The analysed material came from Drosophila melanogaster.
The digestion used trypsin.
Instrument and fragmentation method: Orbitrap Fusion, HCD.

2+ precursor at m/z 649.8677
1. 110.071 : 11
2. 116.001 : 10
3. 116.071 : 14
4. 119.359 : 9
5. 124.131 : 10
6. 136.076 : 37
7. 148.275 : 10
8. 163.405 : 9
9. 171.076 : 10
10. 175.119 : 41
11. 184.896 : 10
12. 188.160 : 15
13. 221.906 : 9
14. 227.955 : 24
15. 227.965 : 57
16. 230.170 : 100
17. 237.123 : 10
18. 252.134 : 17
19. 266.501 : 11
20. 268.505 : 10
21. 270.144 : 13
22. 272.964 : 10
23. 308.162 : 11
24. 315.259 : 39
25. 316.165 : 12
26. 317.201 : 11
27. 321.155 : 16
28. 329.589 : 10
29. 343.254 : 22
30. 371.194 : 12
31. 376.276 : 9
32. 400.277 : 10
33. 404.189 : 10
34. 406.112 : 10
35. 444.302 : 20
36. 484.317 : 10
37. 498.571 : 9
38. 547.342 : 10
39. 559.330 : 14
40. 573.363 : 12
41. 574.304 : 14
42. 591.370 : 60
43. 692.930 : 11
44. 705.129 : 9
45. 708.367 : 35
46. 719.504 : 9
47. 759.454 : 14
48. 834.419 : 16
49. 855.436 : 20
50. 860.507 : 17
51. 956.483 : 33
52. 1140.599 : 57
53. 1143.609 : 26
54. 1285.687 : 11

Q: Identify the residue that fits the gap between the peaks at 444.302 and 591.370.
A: Here the gap is 147.068, a match for phenylalanine (F) with its residue mass of 147.068.

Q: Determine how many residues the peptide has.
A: 9 residues long.

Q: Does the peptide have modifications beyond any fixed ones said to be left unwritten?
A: Yes, it has a TMT 6/10/11-plex tag on the N-terminus.

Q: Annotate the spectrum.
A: 175.12 (y1 +R) | 708.37 (y6) | 855.44 (y7 +F) | 956.48 (y8 +T) | 343.25 (b1 +[TMT6plex]-L) | 444.30 (b2 +T) | 591.37 (b3 +F) | 759.45 (b5 +PA) | 860.51 (b6 +T) | 321.16 (y2-NH3) | 573.36 (b3-H2O) | 315.26 (a1) | 252.13 (internal-PAT-H2O) | 270.14 (internal-PAT) | 316.17 (internal-FPA) | 371.19 (internal-PATT) | 136.08 (immonium Y) | 230.17 (tag ion)

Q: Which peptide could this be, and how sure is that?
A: [TMT6plex]-LTFPATTYR (99%)

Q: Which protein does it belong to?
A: PAN2-PAN3 deadenylation complex subunit PAN3 (PAN3, Q95RR8), residues 402 to 410 (shared; other genes: 1).